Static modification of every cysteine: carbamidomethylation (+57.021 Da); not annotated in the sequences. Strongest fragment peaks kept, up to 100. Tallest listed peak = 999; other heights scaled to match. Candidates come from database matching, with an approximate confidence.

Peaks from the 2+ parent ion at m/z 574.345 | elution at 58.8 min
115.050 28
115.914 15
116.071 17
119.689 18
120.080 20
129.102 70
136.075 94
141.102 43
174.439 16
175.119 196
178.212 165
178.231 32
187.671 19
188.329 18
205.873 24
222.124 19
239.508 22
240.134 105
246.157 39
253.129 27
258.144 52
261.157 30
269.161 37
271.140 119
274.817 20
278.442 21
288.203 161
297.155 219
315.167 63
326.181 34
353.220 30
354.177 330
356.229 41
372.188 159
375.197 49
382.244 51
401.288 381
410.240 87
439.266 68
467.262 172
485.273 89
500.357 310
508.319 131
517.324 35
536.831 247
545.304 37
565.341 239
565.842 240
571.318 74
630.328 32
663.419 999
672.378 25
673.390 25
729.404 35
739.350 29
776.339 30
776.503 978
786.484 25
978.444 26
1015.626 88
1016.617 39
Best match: EK(+114.04)IYVLLR (prob. 0.99)
PTMs: a diglycine remnant of ubiquitin on K2
Elemental formula: C53H90N14O14
Calculated monoisotopic mass: 1146.6761 Da
Bonds covered: 6 of 7
Source protein: Enhancer of rudimentary homolog (ERH, P84090)
Position in protein: 89-96
Order not shown by the fragments: E1-K2
Fragment assignments:
m/z 136.075: Y immonium
m/z 175.119: y1
m/z 288.203: y2
m/z 354.177: b2-H2O
m/z 356.229: internal-K(+114.04)I
m/z 372.188: b2
m/z 401.288: y3
m/z 467.262: b3-H2O
m/z 485.273: b3
m/z 500.357: y4
m/z 565.341: precursor-H2O++
m/z 565.842: precursor-H2O++ iso1
m/z 630.328: b4-H2O
m/z 663.419: y5
m/z 776.503: y6

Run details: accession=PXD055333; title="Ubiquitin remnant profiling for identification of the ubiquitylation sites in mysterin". The biological source of the sample is Homo sapiens. Conditions of this sample: strain: HEK293T; material: cells; extract: K-ε-GG ubiquitin remnant peptide enrichment. Protein cleavage by trypsin. Mass spectrometer: Orbitrap Fusion Lumos. Fragmentation method: HCD.